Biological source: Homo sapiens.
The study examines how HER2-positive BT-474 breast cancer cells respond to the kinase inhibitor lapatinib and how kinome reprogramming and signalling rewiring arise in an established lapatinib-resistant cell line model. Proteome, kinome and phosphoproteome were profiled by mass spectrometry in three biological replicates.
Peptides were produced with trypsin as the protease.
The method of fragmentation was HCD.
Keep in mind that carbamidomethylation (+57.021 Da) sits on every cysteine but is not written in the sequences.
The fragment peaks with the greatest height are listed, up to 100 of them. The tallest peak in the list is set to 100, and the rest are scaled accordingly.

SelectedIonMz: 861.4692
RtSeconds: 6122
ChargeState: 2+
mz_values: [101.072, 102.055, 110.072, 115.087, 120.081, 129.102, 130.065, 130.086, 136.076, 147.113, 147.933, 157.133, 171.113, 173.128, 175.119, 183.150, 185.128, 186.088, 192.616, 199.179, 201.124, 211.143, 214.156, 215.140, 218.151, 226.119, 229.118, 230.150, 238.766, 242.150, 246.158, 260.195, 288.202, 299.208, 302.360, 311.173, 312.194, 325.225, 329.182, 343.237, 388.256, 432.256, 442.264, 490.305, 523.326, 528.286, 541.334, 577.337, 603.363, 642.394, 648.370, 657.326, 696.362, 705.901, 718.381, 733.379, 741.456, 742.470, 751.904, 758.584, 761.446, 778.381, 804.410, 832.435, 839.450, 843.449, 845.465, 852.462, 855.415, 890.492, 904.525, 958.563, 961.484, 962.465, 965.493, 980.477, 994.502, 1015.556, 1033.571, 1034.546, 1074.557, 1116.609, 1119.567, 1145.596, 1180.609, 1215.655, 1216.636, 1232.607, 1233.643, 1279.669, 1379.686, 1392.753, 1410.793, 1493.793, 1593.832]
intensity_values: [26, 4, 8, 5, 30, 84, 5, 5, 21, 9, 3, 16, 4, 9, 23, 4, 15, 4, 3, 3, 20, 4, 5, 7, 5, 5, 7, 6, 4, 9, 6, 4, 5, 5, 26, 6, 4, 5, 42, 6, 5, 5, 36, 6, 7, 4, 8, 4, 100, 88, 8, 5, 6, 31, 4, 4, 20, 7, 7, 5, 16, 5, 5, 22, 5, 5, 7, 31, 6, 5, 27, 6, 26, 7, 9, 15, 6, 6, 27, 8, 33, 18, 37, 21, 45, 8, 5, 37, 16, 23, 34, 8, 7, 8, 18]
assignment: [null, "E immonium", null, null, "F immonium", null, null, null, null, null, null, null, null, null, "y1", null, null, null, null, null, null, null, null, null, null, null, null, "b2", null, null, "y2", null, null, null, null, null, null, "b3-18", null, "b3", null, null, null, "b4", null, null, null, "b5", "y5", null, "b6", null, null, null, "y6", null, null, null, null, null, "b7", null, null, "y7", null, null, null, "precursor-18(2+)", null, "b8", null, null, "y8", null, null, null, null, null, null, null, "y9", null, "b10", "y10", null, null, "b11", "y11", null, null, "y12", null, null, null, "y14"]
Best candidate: KTIFSALENDPLFAR - 90%
Modified residues: none
Elemental formula: C79H124N20O23
Calculated monoisotopic mass: 1720.9148 Da
Share of listed intensity explained: 35%
Cleavages seen: 13 of 14
Neutral mass: 1720.924 Da
Stretches of unproven order: L12-F13
Another precursor seems to contribute: SLQLVM(+15.99)EYVPLGSLR/2 at m/z 860.97, with 201.124 b2, 288.202 y2, 329.182 b3, 432.256 y4, 442.264 b4, 541.334 b5, 642.394 y6, 904.525 y8, 980.477 b8, 1033.571 y9, 1180.609 y10, 1279.669 y11, 1392.753 y12